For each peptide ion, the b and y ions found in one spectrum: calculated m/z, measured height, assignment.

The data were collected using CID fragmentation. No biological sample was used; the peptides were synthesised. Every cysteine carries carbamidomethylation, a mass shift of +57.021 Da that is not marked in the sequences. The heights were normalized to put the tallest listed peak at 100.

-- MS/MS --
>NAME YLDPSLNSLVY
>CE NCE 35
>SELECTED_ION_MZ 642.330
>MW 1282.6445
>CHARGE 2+
mz	norm. int.	label
182.081	8	y1
277.155	4	b2
281.150	11	y2
392.182	21	b3
394.234	2	y3
481.266	6	y4
576.266	5	b5
595.309	22	y5
689.350	31	b6
708.393	2	y6
795.425	1	y7
803.393	11	b7
890.425	3	b8
892.477	18	y8
1003.509	36	b9
1102.578	100	b10

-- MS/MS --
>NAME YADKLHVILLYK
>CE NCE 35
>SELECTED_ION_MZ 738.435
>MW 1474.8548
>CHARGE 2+
mz	norm. int.	label
235.108	2	b2
310.176	22	y2
350.135	10	b3
423.260	77	y3
443.281	5	y7++
470.766	5	b8++
478.230	18	b4
527.308	15	b9++
536.344	25	y4
563.871	48	y9++
583.850	20	b10++
591.314	38	b5
621.384	43	y10++
649.428	27	y5
656.903	25	y11++
665.382	38	b11++
728.373	20	b6
748.497	25	y6
827.441	25	b7
885.556	100	y7
940.525	25	b8
998.640	58	y8
1053.609	30	b9
1126.735	8	y9
1166.693	50	b10
1241.762	8	y10
1329.757	65	b11

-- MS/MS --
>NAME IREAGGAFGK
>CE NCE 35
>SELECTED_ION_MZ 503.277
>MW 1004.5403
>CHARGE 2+
mz	norm. int.	label
147.113	5	y1
204.134	43	y2
270.192	9	b2
351.203	39	y3
399.235	8	b3
422.240	7	y4
430.225	3	b9++
446.735	9	y9++
470.272	7	b4
479.261	6	y5
527.294	6	b5
536.283	10	y6
584.315	13	b6
607.320	14	y7
655.352	87	b7
736.362	25	y8
802.421	100	b8
859.442	71	b9